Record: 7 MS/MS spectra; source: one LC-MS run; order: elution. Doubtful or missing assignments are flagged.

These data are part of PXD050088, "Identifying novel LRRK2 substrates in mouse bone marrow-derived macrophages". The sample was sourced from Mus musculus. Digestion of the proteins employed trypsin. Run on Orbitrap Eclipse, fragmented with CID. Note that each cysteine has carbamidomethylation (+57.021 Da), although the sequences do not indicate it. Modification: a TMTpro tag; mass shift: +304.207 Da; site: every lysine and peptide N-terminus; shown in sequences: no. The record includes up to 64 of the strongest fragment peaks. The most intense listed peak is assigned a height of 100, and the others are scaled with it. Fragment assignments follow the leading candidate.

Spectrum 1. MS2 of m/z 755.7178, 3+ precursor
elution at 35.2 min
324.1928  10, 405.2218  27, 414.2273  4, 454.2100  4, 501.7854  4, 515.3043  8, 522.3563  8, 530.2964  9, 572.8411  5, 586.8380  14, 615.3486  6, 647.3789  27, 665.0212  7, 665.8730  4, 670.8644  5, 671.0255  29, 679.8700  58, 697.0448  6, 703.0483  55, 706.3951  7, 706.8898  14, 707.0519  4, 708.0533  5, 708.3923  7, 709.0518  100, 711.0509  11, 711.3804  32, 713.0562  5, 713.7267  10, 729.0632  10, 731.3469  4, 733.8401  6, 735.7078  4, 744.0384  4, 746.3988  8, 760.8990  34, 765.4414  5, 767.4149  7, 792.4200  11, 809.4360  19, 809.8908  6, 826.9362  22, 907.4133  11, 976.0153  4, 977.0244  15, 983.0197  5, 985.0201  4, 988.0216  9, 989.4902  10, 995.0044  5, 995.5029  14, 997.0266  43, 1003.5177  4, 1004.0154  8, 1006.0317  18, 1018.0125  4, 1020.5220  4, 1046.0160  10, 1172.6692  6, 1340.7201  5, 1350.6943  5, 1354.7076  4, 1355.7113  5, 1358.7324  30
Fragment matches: 515.3043 -> y4 | 907.4133 -> y7 | 454.2100 -> y7(2+) | 809.8908 -> y14(2+) | 647.3789 -> b3 | 324.1928 -> b3(2+) | 501.7854 -> b6(2+) | 530.2964 -> b7(2+) | 1172.6692 -> b8 | 586.8380 -> b8(2+) | 615.3486 -> b9(2+) | 1358.7324 -> b10 | 679.8700 -> b10(2+) | 792.4200 -> b12(2+) | 1046.0160 -> b16(2+) | 809.4360 -> y7-H3PO4 | 405.2218 -> y7-H3PO4(2+) | 995.5029 -> y9-H3PO4 | 760.8990 -> y14-H3PO4(2+) | 1340.7201 -> b10-H2O | 670.8644 -> b10-H2O(2+) | 826.9362 -> b13-H3PO4(2+) | 997.0266 -> b16-H3PO4(2+)
Peptide candidates: {"RADLNQGIGEPQS(ph)PSRR": "98%"}
Precursor error: -1.4 ppm | Cleavages seen: 9 of 16 | Protein match: EF-hand domain-containing protein D2 (Efhd2, Q9D8Y0) | Protein positions: 62-78 | Neutral mass: 2264.132 Da | Order not shown by the fragments: R1-D3, L4-Q6, P11-Q12, P14-R16

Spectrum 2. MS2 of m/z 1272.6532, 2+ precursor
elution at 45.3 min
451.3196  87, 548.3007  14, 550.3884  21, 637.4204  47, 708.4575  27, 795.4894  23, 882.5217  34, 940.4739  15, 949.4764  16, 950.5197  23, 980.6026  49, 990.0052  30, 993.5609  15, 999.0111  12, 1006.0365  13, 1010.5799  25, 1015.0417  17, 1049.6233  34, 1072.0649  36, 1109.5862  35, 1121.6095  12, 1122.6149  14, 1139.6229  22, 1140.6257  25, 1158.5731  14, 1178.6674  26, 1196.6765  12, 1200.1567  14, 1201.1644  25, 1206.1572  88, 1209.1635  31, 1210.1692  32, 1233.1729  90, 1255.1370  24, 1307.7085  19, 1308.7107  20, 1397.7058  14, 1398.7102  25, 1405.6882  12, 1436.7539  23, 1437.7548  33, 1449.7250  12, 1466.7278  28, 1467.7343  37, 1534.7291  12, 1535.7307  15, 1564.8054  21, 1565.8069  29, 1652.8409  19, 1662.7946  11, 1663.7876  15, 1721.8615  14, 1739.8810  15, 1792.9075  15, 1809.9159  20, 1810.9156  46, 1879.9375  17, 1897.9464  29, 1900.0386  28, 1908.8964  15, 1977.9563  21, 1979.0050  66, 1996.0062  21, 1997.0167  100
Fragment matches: 451.3196 -> y1 | 550.3884 -> y2 | 637.4204 -> y3 | 708.4575 -> y4 | 795.4894 -> y5 | 882.5217 -> y6 | 1010.5799 -> y7 | 1139.6229 -> y8 | 1397.7058 -> y10 | 1997.0167 -> y12 | 999.0111 -> y12(2+) | 548.3007 -> b2 | 980.6026 -> b3 | 1405.6882 -> b6 | 1534.7291 -> b7 | 1662.7946 -> b8 | 993.5609 -> y7-NH3 | 1121.6095 -> y8-H2O | 1466.7278 -> y11-H3PO4 | 1979.0050 -> y12-H2O | 990.0052 -> y12-H2O(2+) | 1049.6233 -> b4-H3PO4 | 1178.6674 -> b5-H3PO4 | 1307.7085 -> b6-H3PO4 | 1436.7539 -> b7-H3PO4 | 1564.8054 -> b8-H3PO4 | 1809.9159 -> b11-H3PO4 | 1996.0062 -> b13-H3PO4 | 1122.6149 -> y8-H2O+i | 1140.6257 -> y8+i | 1308.7107 -> b6-H3PO4+i | 1437.7548 -> b7-H3PO4+i | 1467.7343 -> y11-H3PO4+i | 1535.7307 -> b7+i | 1565.8069 -> b8-H3PO4+i | 1663.7876 -> b8+i
Peptide candidates: {"NEKS(ph)EEEQSSASVK": "99%"}
Precursor error: -0.8 ppm | Cleavages seen: 11 of 13 | Protein match: Heterogeneous nuclear ribonucleoproteins C1/C2 (Hnrnpc, Q9Z204) | Protein positions: 238-251 | Neutral mass: 2543.292 Da | Order not shown by the fragments: N1-E2

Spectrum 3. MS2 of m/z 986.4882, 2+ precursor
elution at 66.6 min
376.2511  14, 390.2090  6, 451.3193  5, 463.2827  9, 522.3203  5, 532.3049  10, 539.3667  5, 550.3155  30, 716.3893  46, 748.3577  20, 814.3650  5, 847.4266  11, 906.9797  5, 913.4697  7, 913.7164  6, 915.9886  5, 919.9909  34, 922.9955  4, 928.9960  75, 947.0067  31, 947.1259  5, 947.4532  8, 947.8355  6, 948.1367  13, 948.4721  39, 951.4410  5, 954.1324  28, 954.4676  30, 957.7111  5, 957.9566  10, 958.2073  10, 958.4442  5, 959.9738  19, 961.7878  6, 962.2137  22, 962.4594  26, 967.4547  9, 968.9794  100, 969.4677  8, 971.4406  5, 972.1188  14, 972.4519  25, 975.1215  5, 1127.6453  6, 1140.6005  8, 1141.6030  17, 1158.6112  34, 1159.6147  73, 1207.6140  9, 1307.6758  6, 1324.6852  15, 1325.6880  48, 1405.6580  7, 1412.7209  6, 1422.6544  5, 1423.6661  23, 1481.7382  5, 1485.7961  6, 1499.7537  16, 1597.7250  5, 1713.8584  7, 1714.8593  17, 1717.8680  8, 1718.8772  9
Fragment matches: 390.2090 -> y3 | 748.3577 -> y7 | 847.4266 -> y8 | 948.4721 -> y9 | 1158.6112 -> y11 | 1422.6544 -> y13 | 376.2511 -> b1 | 463.2827 -> b2 | 550.3155 -> b3 | 814.3650 -> b5 | 1140.6005 -> y11-H2O | 1324.6852 -> y13-H3PO4 | 532.3049 -> b3-H2O | 716.3893 -> b5-H3PO4 | 522.3203 -> a3
Peptide candidates: {"ASSPS(ph)PLTVGTAESQR": "99%"}
Precursor error: -0.8 ppm | Cleavages seen: 8 of 15 | Protein match: mRNA-decapping enzyme 1A (Dcp1a, Q91YD3) | Protein positions: 541-556 | Neutral mass: 1970.962 Da | Order not shown by the fragments: P4-S5, P6-L7, G10-E13, S14-R16

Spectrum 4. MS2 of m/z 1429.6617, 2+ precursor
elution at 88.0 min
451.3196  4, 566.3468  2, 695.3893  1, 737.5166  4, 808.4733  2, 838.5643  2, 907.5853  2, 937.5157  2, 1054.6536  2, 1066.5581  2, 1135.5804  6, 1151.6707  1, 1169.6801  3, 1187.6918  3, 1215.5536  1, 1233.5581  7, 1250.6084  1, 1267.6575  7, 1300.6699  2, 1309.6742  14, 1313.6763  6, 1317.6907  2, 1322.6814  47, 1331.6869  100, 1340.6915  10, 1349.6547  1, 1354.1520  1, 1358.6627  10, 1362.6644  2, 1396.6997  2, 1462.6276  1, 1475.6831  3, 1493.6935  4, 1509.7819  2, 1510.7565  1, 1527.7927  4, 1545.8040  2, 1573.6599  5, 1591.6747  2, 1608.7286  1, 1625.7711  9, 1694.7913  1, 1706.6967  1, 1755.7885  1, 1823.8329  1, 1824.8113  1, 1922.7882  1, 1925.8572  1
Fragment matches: 451.3196 -> y1 | 566.3468 -> y2 | 695.3893 -> y3 | 808.4733 -> y4 | 937.5157 -> y5 | 1066.5581 -> y6 | 1233.5581 -> y7 | 1462.6276 -> y9 | 1591.6747 -> y10 | 1706.6967 -> y11 | 737.5166 -> b1 | 838.5643 -> b2 | 1267.6575 -> b5 | 1396.6997 -> b6 | 1510.7565 -> b7 | 1625.7711 -> b8 | 1135.5804 -> y7-H3PO4 | 1215.5536 -> y7-H2O | 1573.6599 -> y10-H2O | 1755.7885 -> y12-H3PO4 | 1922.7882 -> y13-H3PO4 | 907.5853 -> b3-H3PO4 | 1054.6536 -> b4-H3PO4 | 1169.6801 -> b5-H3PO4 | 1527.7927 -> b8-H3PO4 | 1694.7913 -> b9-H3PO4 | 1823.8329 -> b10-H3PO4
Peptide candidates: {"KTS(ph)FDENDS(ph)EELEDK": "99%"}
Precursor error: -1.4 ppm | Cleavages seen: 13 of 14 | Protein match: Eukaryotic translation initiation factor 5B (Eif5b, Q05D44) | Protein positions: 106-120 | Neutral mass: 2857.309 Da | Order not shown by the fragments: S3-F4

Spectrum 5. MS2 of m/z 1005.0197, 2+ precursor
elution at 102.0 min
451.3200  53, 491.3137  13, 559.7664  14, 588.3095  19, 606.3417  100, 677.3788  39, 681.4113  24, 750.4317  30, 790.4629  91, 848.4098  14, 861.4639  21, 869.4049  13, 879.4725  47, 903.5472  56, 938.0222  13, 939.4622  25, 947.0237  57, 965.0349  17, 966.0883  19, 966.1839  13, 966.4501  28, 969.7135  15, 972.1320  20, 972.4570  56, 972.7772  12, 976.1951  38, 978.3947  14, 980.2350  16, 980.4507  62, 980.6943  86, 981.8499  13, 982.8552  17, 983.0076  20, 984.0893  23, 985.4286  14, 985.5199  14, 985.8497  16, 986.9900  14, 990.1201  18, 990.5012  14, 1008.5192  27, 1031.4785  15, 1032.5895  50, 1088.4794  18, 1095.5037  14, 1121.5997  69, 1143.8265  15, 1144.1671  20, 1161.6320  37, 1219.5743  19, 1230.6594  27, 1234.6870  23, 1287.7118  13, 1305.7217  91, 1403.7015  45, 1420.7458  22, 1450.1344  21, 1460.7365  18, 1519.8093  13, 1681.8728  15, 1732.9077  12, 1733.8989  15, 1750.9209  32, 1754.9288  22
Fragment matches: 451.3200 -> y1 | 681.4113 -> y3 | 848.4098 -> y4 | 1219.5743 -> y7 | 1403.7015 -> y9 | 491.3137 -> b2 | 606.3417 -> b3 | 677.3788 -> b4 | 790.4629 -> b5 | 903.5472 -> b6 | 1032.5895 -> b7 | 1161.6320 -> b8 | 750.4317 -> y4-H3PO4 | 879.4725 -> y5-H3PO4 | 1008.5192 -> y6-H3PO4 | 1088.4794 -> y6-H2O | 1121.5997 -> y7-H3PO4 | 1234.6870 -> y8-H3PO4 | 1305.7217 -> y9-H3PO4 | 1420.7458 -> y10-H3PO4 | 1519.8093 -> y11-H3PO4 | 1230.6594 -> b9-H3PO4 | 1460.7365 -> b11-H3PO4
Peptide candidates: {"SVDAILEES(ph)TEK": "95%"}
Precursor error: -0.7 ppm | Cleavages seen: 9 of 11 | Protein match: Ubiquitin carboxyl-terminal hydrolase 47 (Usp47, Q8BY87) | Protein positions: 868-879 | Neutral mass: 2008.025 Da | Order not shown by the fragments: S1-V2, T10-E11

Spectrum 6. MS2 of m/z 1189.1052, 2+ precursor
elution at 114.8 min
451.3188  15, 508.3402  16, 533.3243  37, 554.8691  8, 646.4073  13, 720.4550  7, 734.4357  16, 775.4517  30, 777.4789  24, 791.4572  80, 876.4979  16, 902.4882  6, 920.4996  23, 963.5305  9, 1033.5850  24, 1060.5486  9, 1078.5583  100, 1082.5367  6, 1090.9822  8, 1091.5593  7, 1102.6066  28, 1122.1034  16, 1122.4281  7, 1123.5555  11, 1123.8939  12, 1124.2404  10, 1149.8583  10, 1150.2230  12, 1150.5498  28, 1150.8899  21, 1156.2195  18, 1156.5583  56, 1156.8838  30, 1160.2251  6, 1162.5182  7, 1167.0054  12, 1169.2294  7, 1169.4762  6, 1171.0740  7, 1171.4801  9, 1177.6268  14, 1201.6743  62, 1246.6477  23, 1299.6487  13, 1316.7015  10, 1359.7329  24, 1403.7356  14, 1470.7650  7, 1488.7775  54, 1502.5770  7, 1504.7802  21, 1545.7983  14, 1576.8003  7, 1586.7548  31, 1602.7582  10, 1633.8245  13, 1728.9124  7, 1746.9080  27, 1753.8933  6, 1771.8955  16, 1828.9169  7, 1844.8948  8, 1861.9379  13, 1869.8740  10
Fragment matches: 451.3188 -> y1 | 508.3402 -> y2 | 734.4357 -> y4 | 791.4572 -> y5 | 920.4996 -> y6 | 1033.5850 -> y7 | 1299.6487 -> y9 | 1602.7582 -> y12 | 1844.8948 -> y14 | 533.3243 -> b2 | 646.4073 -> b3 | 775.4517 -> b4 | 876.4979 -> b5 | 963.5305 -> b6 | 1078.5583 -> b7 | 1177.6268 -> b8 | 1586.7548 -> b11 | 1869.8740 -> b14 | 902.4882 -> y6-H2O | 1102.6066 -> y8-H3PO4 | 1201.6743 -> y9-H3PO4 | 1316.7015 -> y10-H3PO4 | 1403.7356 -> y11-H3PO4 | 1504.7802 -> y12-H3PO4 | 1633.8245 -> y13-H3PO4 | 1746.9080 -> y14-H3PO4 | 1861.9379 -> y15-H3PO4 | 1060.5486 -> b7-H2O | 1246.6477 -> b9-H3PO4 | 1359.7329 -> b10-H3PO4 | 1488.7775 -> b11-H3PO4 | 1545.7983 -> b12-H3PO4 | 1771.8955 -> b14-H3PO4 | 1828.9169 -> b15-H3PO4
Peptide candidates: {"LDIETSDVS(ph)LEGPEGK": "99%"}
Precursor error: -0.0 ppm | Cleavages seen: 13 of 15 | Protein match: AHNAK nucleoprotein (Ahnak, E9Q616) | Protein positions: 1161-1176 | Neutral mass: 2376.196 Da | Order not shown by the fragments: L1-D2, P13-E14

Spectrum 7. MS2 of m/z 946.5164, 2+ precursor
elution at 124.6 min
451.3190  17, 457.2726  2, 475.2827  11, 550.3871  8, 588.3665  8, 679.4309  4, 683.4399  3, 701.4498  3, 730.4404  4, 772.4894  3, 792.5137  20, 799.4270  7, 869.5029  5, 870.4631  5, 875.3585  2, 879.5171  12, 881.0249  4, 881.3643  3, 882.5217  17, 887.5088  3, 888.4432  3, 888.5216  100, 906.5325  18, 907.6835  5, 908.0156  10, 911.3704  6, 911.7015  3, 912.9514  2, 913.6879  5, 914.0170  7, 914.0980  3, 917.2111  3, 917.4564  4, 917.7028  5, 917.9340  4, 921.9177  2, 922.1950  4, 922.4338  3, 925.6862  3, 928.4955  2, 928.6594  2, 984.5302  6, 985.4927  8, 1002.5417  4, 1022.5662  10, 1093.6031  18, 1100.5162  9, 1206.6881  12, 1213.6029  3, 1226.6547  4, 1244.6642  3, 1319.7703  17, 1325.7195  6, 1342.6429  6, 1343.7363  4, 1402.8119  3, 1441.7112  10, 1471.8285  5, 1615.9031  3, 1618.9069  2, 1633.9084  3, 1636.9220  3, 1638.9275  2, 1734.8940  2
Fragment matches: 451.3190 -> y1 | 550.3871 -> y2 | 679.4309 -> y3 | 792.5137 -> y4 | 1022.5662 -> y6 | 1093.6031 -> y7 | 1206.6881 -> y8 | 1319.7703 -> y9 | 799.4270 -> b4 | 870.4631 -> b5 | 985.4927 -> b6 | 1100.5162 -> b7 | 1213.6029 -> b8 | 1342.6429 -> b9 | 1441.7112 -> b10 | 1402.8119 -> y10-H3PO4 | 475.2827 -> b2-H3PO4 | 588.3665 -> b3-H3PO4 | 701.4498 -> b4-H3PO4 | 772.4894 -> b5-H3PO4 | 887.5088 -> b6-H3PO4 | 1002.5417 -> b7-H3PO4 | 1244.6642 -> b9-H3PO4 | 1343.7363 -> b10-H3PO4
Peptide candidates: {"ST(ph)LLADDLEVK": "65%", "S(ph)TLLADDLEVK": "35%"}
Protein match: Protein EVI2B (Evi2b, Q8VD58) | Protein positions: 281-291 | Neutral mass: 1891.018 Da